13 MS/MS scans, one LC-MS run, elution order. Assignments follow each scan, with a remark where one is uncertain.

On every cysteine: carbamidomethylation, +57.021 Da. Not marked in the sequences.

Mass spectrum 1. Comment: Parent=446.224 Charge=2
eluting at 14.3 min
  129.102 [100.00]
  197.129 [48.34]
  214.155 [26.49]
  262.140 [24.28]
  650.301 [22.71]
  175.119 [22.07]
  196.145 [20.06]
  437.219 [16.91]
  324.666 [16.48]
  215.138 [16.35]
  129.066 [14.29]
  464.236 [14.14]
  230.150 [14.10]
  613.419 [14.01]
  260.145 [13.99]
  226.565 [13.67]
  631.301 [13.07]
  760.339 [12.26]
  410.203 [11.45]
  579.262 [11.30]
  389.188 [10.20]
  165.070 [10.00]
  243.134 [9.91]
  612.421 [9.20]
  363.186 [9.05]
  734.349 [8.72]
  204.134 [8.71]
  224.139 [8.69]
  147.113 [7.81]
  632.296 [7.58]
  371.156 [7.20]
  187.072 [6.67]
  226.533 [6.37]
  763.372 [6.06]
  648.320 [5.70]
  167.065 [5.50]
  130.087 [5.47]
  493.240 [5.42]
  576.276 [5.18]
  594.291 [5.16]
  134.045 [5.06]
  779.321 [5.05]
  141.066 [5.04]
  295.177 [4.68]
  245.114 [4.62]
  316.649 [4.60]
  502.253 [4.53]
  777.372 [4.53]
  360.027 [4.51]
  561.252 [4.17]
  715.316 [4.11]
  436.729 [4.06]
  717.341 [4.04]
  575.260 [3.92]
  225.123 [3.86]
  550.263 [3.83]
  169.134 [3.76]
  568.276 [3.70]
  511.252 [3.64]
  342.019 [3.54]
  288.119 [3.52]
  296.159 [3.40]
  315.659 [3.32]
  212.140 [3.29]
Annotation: y1 +D = 134.045; y2 +K = 262.140; y3 +T = 363.186; y4 +T = 464.236; y5 +D = 579.262; y6 +A = 650.301; y2-NH3 = 245.114; y5-H2O = 561.252; y6-H2O = 632.296; y6-H2O++ = 316.649; b2-H2O = 224.139; b2-NH3 = 225.123; b3-H2O = 295.177; b3-NH3 = 296.159; b4-H2O = 410.203; b5-H2O = 511.252; a2 = 214.155; precursor-H2O++ = 437.219; int. ADT = 288.119
Sequence: QIADTTKD (99%)
Calculated monoisotopic mass: 890.4345 Da
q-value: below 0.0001
Protein's organism: Fervidobacterium pennivorans
Observed mass: 890.433 Da
Peptide ends: one end was not made by the enzyme

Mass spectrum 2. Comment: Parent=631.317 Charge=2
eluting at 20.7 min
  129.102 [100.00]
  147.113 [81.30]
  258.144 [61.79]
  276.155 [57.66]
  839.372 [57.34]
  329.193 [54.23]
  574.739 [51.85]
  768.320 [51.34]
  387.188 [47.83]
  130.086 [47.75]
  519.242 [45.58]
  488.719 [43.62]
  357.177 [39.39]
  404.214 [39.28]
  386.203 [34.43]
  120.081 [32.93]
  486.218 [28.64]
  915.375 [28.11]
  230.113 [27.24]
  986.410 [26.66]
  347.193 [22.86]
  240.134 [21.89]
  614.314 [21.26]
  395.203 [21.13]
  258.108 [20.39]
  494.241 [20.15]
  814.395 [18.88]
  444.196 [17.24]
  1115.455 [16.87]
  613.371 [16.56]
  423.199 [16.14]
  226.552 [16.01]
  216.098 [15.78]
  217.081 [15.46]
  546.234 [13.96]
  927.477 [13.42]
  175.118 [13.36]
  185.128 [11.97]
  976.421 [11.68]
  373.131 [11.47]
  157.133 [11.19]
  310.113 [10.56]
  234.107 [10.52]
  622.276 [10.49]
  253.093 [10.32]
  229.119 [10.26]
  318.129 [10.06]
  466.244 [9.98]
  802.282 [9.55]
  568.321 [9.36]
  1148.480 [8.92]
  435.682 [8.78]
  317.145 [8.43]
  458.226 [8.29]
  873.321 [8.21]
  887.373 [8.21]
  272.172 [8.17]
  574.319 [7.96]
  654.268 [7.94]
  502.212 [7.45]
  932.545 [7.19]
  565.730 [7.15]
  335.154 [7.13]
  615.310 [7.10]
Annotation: y2 +QS = 234.107; y3 +T = 335.154; b2 +IA = 185.128; b8 = 814.395; b9 +I = 927.477; y2-H2O = 216.098; y2-NH3 = 217.081; y3-H2O = 317.145; y3-NH3 = 318.129; a2 = 157.133
Sequence: IAEKEEGGITQS (75%)
Observed mass: 1260.619 Da

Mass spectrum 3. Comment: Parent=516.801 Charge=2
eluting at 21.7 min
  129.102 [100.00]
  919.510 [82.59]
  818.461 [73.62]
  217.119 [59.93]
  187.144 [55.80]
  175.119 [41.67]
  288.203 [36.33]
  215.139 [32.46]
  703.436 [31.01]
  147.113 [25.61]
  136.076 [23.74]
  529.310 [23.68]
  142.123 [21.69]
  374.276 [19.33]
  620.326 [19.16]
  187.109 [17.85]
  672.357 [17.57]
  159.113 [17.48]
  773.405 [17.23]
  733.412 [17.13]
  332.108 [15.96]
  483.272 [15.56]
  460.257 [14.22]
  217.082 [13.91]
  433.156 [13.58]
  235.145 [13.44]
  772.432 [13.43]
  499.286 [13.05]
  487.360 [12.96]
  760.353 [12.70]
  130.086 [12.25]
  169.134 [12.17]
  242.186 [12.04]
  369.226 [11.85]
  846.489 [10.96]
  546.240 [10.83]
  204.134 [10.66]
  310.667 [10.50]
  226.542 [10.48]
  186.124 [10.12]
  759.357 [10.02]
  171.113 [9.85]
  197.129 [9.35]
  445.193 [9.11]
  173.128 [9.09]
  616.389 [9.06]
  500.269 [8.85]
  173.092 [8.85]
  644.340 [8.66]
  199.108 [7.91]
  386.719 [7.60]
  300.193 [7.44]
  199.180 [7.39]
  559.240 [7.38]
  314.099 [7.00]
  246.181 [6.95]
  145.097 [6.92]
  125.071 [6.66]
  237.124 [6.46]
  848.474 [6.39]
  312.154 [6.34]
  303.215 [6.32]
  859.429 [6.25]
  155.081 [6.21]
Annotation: y1 +K = 147.113; y2 +V = 246.181; y3 +K = 374.276; y4 +I = 487.360; y6 +SE = 703.436; y7 +D = 818.461; y8 +T = 919.510; y8++ = 460.257; b2 +IT = 215.139; b5 +DSE = 546.240; y1-H2O = 129.102; y1-NH3 = 130.086; y5-NH3++ = 300.193; b2-H2O = 197.129; b3-H2O = 312.154; a2 = 187.144; int. DSE-H2O = 314.099; int. DSE = 332.108; int. TDSE = 433.156; int. DSEI = 445.193
Sequence: ITDSEIKVK (99%)
Calculated monoisotopic mass: 1031.5863 Da
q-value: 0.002
Protein's organism: Fervidobacterium pennivorans
Observed mass: 1031.587 Da
Peptide ends: one end was not made by the enzyme

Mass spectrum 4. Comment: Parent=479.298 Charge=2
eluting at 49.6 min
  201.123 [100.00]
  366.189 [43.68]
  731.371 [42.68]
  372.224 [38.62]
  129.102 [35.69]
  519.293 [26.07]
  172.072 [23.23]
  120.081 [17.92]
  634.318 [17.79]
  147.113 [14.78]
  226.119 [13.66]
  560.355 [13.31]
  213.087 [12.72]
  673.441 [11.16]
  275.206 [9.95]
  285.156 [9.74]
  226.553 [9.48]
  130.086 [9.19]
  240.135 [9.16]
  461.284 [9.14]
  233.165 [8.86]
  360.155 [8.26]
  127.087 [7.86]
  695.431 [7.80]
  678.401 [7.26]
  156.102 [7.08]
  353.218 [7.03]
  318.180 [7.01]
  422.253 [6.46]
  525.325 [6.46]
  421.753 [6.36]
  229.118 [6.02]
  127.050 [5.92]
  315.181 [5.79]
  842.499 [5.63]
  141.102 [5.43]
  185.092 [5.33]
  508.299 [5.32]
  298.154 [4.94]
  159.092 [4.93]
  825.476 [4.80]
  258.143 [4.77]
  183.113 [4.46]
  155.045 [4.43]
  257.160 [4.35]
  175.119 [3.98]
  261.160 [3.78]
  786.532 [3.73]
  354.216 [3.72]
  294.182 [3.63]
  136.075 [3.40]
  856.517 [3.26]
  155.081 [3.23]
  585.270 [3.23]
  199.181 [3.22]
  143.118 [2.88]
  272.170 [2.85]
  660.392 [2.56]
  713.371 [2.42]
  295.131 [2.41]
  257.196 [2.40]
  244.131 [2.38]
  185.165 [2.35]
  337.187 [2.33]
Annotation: y1 +K = 147.113; y2 +K = 275.206; y3 +W = 461.284; y4 +V = 560.355; y5 +I = 673.441; y6 +L = 786.532; b2 +GN = 172.072; b3 +L = 285.156; y1-H2O = 129.102; y1-NH3 = 130.086; y2-H2O = 257.196; y4-NH3++ = 272.170; b2-NH3 = 155.045; a3 = 257.160; immonium W = 159.092
Sequence: GNLIVWKK (99%)
Calculated monoisotopic mass: 956.5807 Da
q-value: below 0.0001
Protein's organism: Fervidobacterium pennivorans
Observed mass: 956.581 Da
Peptide ends: one end was not made by the enzyme

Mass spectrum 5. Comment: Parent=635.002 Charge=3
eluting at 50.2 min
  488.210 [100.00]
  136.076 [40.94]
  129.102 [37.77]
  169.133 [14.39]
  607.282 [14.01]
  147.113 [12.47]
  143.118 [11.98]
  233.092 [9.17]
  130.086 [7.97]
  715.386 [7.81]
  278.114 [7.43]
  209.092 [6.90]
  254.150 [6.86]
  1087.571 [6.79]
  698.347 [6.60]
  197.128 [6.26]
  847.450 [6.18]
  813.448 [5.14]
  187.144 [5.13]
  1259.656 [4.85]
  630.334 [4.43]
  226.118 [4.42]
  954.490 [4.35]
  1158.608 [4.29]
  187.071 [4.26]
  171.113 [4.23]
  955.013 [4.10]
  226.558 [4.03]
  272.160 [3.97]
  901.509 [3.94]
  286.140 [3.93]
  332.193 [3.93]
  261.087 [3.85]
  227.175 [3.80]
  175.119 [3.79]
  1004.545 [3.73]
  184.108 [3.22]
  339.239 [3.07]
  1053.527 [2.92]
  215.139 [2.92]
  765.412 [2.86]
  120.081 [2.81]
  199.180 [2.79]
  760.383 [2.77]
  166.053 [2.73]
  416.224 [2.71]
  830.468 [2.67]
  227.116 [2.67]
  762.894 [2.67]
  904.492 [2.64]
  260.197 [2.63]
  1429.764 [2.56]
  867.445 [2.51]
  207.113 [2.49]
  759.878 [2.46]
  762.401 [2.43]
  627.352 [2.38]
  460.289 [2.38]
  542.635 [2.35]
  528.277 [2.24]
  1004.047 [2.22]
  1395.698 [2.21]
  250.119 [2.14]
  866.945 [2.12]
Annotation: y1 +K = 147.113; y3 +GQ = 332.193; y4 +K = 460.289; y7 +EQL = 830.468; y8 +A = 901.509; y10 +GE = 1087.571; y11 +A = 1158.608; y12 +T = 1259.656; y12++ = 630.334; y14 +GL = 1429.764; y14++ = 715.386; y16++ +PV = 813.448; y16+++ = 542.635; b2 +YN = 278.114; y1-H2O = 129.102; y1-NH3 = 130.086; b2-NH3 = 261.087; a2 = 250.119; int. PVG = 254.150; int. GLT = 272.160; immonium Y = 136.076
Sequence: YNPVGLTAGEAEQLKGQK (99%)
Calculated monoisotopic mass: 1901.9847 Da
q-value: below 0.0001
Protein's organism: Fervidobacterium pennivorans
Observed mass: 1901.984 Da
Peptide ends: one end was not made by the enzyme

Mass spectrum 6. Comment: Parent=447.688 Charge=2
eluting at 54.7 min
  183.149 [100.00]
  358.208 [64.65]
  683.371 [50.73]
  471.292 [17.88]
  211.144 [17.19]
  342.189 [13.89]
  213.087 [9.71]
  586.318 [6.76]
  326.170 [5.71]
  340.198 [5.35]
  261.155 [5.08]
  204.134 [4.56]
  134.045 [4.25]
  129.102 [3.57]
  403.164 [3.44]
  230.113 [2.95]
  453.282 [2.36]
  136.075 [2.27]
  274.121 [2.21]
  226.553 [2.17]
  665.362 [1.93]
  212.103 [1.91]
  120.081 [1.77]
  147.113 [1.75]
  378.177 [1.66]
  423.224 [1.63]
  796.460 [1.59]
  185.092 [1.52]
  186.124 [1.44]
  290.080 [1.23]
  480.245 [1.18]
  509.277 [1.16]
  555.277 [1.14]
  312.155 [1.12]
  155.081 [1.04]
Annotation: nothing assigned
Sequence: unidentified
Observed mass: 893.361 Da

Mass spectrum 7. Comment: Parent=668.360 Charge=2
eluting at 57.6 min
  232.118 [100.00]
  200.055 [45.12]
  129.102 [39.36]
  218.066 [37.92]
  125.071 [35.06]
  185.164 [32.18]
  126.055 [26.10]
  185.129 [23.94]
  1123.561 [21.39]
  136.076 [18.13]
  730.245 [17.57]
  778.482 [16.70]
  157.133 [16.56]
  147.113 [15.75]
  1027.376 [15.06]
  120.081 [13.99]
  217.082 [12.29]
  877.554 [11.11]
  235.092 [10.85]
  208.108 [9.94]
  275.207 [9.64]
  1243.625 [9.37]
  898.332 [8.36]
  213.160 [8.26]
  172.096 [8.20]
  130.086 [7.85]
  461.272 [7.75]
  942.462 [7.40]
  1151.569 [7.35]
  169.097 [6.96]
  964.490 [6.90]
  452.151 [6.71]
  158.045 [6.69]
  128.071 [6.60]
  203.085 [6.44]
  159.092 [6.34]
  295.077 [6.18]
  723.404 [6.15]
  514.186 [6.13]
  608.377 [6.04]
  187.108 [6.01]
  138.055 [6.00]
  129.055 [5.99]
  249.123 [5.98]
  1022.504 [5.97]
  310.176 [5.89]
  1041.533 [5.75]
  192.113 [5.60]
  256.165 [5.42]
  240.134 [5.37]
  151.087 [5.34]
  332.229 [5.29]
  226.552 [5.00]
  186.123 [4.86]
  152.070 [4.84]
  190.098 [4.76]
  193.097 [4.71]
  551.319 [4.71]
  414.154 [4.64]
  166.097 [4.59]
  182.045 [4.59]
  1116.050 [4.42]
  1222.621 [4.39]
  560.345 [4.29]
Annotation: y1 +K = 147.113; y4 +TNV = 461.272; y5 +V = 560.345; y6 +Y = 723.404; y10 = 1123.561; y11 +V = 1222.621; b2 +IV = 213.160; y1-H2O = 129.102; y1-NH3 = 130.086; a2 = 185.164; immonium Y = 136.076
Sequence: IVGDDLYVTNVK (90%)
Calculated monoisotopic mass: 1334.7082 Da
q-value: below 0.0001
Protein's organism: Fervidobacterium pennivorans
Observed mass: 1334.705 Da
Peptide ends: one end was not made by the enzyme

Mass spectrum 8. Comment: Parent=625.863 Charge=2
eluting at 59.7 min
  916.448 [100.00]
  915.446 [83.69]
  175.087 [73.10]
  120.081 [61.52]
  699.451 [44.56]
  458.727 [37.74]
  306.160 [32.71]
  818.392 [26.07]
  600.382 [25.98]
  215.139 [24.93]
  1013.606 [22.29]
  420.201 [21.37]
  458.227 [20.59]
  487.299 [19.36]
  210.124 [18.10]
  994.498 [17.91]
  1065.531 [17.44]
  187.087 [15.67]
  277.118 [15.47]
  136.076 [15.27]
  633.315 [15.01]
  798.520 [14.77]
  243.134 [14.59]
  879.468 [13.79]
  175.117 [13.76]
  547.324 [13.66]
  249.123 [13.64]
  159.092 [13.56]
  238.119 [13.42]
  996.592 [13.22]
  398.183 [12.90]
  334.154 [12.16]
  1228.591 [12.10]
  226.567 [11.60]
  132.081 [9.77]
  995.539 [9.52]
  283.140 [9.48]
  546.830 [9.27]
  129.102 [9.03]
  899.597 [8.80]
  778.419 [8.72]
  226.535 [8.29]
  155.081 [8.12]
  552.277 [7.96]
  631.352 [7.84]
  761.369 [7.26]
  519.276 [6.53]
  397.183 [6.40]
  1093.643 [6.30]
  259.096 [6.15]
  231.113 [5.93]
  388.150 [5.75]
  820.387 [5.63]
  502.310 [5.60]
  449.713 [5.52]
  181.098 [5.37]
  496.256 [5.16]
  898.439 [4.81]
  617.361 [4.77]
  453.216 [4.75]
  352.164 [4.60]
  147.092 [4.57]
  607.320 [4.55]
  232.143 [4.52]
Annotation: y1 +R = 175.117; y5 = 487.299; y6 +L = 600.382; y7 +V = 699.451; y8 +V = 798.520; y10 +NT = 1013.606; b3 +GT(-h2o)P = 238.119; b4 +N = 352.164; b6 +TV = 552.277; y10-NH3 = 996.592; y11-NH3 = 1093.643; y11-H2O++ = 546.830; y11-NH3++ = 547.324; b4-H2O = 334.154; a3 = 210.124
Sequence: GT(-h2o)PNTVVLGAIAR (80%)
Observed mass: 1249.711 Da

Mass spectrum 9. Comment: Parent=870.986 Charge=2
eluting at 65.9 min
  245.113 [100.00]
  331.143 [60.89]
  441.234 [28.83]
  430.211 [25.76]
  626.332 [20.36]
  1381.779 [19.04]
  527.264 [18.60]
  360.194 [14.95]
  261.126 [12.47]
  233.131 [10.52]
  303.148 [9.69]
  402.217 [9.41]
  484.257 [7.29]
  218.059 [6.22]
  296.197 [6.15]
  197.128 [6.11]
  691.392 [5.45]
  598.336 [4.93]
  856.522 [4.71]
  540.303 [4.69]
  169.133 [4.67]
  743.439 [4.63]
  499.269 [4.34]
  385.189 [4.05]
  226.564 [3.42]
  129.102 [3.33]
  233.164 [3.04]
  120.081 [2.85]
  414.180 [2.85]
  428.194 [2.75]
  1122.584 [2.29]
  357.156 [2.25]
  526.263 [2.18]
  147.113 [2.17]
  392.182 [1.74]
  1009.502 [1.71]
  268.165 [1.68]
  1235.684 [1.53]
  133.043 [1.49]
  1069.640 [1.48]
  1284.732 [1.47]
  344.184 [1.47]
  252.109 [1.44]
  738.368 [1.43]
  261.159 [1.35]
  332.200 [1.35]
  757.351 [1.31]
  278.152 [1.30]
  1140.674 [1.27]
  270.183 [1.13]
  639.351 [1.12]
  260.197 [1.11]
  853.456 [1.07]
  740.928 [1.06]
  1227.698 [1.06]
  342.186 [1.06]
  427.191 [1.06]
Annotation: y1 +K = 147.113; y2 +I = 260.197; y8 = 743.439; y9 +I = 856.522; y11 +NV = 1069.640; y12 +A = 1140.674; y13 +S = 1227.698; y14 +G = 1284.732; y15 +P = 1381.779; y15++ = 691.392; y16++ +V = 740.928; b2 +M(ox)I = 261.126; b3 +V = 360.194; y1-H2O = 129.102; b2-CH4SO = 197.128; b3-CH4SO = 296.197; b3-H2O = 342.186; a2 = 233.131; a3 = 332.200
Sequence: M(ox)IVPGSANVIGGQGAIIK (99%)
Calculated monoisotopic mass: 1739.9604 Da
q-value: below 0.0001
Protein's organism: Fervidobacterium pennivorans
Observed mass: 1739.957 Da
Peptide ends: one end was not made by the enzyme

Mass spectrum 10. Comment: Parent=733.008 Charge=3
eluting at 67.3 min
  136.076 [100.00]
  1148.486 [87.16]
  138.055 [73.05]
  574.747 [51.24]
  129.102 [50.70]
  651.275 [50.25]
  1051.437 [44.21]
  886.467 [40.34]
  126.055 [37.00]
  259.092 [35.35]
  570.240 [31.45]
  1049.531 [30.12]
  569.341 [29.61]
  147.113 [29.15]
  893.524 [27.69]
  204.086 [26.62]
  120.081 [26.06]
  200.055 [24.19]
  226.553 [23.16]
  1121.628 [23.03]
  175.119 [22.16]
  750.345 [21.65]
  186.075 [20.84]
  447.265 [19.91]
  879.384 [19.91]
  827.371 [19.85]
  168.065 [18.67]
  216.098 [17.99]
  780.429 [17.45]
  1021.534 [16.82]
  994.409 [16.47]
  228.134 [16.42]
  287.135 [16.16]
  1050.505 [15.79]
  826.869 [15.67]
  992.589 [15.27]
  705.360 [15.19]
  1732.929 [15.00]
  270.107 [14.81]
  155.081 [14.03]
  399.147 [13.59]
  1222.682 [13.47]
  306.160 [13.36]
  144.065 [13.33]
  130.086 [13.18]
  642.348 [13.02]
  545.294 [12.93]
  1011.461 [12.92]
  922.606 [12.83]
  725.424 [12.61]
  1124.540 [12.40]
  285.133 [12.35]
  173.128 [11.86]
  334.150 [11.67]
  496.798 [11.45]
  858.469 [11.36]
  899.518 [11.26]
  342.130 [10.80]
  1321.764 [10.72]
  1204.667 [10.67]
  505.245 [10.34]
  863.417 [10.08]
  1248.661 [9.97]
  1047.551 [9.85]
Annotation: y1 +R = 175.119; y2 +M = 306.160; y5 +SEE = 651.275; y6 +V = 750.345; y7 +E = 879.384; y8 +D = 994.409; y9 +G = 1051.437; y10 +P = 1148.486; y10++ = 574.747; y14++ = 826.869; b5 = 545.294; b6 +P = 642.348; b8 +PF = 886.467; b9 +Y = 1049.531; a8 = 858.469; a9 = 1021.534; int. PGD = 270.107; int. PPFY = 505.245; immonium F = 120.081; immonium Y = 136.076; y14++ M+1 = 827.371
Sequence: SKSELPPFYPGDEVSEEMR (99%)
Calculated monoisotopic mass: 2196.0045 Da
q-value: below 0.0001
Protein's organism: Fervidobacterium pennivorans
Observed mass: 2196.002 Da
Peptide ends: one end was not made by the enzyme

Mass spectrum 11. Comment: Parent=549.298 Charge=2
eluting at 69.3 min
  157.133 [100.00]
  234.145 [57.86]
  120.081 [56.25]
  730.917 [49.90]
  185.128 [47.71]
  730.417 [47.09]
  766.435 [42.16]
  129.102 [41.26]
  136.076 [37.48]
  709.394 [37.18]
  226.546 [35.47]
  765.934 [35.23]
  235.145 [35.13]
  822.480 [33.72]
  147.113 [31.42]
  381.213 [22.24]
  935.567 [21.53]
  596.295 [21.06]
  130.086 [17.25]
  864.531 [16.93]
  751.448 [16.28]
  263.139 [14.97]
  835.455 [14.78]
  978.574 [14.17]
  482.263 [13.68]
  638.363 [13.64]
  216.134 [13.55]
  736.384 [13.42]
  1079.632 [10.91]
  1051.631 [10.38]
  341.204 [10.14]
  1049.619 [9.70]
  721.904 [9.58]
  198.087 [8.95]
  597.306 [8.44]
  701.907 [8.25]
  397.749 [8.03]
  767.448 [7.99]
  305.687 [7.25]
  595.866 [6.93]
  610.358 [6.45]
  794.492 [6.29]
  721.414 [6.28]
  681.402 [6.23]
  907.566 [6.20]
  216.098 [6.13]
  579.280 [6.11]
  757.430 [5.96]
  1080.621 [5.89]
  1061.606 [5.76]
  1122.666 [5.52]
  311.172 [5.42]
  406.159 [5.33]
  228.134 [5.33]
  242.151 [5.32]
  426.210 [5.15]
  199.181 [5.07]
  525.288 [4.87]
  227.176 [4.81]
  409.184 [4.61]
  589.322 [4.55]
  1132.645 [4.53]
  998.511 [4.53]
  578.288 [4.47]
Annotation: y1 +K = 147.113; y5 = 589.322; y6 +F = 736.384; y7 +V = 835.455; y8 +Y = 998.511; b2 +VY = 263.139; y1-H2O = 129.102; y1-NH3 = 130.086; a2 = 235.145; int. FEE = 406.159; immonium F = 120.081; immonium Y = 136.076
Sequence: VYVFEELAK (85%)
Calculated monoisotopic mass: 1096.5805 Da
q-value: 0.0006
Protein's organism: Fervidobacterium pennivorans
Observed mass: 1096.581 Da
Peptide ends: one end was not made by the enzyme

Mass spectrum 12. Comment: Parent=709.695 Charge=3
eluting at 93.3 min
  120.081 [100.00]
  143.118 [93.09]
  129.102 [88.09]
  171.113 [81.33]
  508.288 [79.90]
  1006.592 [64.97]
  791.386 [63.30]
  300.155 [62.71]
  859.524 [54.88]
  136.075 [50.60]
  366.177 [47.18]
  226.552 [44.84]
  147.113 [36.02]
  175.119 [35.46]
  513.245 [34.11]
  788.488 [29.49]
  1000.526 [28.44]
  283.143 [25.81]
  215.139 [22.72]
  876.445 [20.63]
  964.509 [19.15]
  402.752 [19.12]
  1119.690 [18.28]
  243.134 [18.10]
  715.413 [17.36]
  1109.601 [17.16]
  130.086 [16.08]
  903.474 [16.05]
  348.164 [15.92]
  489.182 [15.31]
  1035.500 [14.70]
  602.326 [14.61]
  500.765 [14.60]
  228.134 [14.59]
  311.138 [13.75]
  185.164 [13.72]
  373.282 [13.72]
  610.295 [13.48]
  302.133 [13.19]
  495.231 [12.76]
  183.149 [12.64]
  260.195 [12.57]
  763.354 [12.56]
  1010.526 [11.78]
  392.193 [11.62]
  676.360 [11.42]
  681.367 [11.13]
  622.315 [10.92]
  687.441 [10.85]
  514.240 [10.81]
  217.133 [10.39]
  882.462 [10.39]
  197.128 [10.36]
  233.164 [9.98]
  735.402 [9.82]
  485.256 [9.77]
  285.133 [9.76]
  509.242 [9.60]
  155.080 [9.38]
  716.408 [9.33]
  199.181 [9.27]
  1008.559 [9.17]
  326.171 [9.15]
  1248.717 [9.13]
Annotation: y1 +K = 147.113; y6 = 622.315; y7 +L = 735.402; y10 +GTA = 964.509; b5 = 676.360; b6 +D = 791.386; b8 +PF = 1035.500; y1-H2O = 129.102; y1-NH3 = 130.086; b2-NH3++ = 120.081
Sequence: RVCFIDPFQGTALAEFAGK (85%)
Calculated monoisotopic mass: 2126.0619 Da
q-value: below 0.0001
Protein's organism: Fervidobacterium pennivorans
Observed mass: 2126.063 Da
Peptide ends: one end was not made by the enzyme

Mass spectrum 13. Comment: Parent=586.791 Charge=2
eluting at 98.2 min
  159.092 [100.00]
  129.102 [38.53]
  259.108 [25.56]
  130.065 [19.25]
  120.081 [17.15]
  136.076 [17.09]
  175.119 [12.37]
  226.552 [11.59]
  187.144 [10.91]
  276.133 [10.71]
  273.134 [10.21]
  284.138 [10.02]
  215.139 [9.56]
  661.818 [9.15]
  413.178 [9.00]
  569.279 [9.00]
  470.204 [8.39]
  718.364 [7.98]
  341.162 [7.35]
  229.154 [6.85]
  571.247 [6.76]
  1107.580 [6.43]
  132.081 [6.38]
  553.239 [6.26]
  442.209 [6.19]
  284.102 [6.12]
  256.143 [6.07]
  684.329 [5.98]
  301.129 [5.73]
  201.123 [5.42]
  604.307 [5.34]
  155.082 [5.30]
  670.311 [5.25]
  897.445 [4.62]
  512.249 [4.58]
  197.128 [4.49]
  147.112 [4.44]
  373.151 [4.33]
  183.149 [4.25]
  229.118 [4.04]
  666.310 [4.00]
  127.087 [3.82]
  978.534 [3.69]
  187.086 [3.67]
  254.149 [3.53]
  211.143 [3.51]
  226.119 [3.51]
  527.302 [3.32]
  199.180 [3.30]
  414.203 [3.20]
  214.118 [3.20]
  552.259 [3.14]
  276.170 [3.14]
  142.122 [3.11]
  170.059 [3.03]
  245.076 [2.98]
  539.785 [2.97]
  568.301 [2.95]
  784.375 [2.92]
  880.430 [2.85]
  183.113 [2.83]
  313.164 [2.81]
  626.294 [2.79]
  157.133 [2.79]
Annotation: y2 +WA = 276.133; b2 +IT = 215.139; b6 = 684.329; b8 +VN = 897.445; y3-NH3 = 373.151; b2-H2O = 197.128; b3-H2O = 254.149; b8-NH3 = 880.430; a2 = 187.144; int. GPW = 341.162; int. TGPW = 442.209; int. GPWE = 470.204; int. PWEV = 512.249; int. PWEVN = 626.294; immonium W = 159.092
Sequence: ITGPWEVNWA (55%)
Observed mass: 1171.567 Da

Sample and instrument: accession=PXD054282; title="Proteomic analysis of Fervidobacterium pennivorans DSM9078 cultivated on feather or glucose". The analysed material came from Fervidobacterium pennivorans DSM 9078. The sample: strain: DSM 9078; genome: CP003260. Proteins were digested with trypsin. For these measurements the instrument was Orbitrap Exploris 480.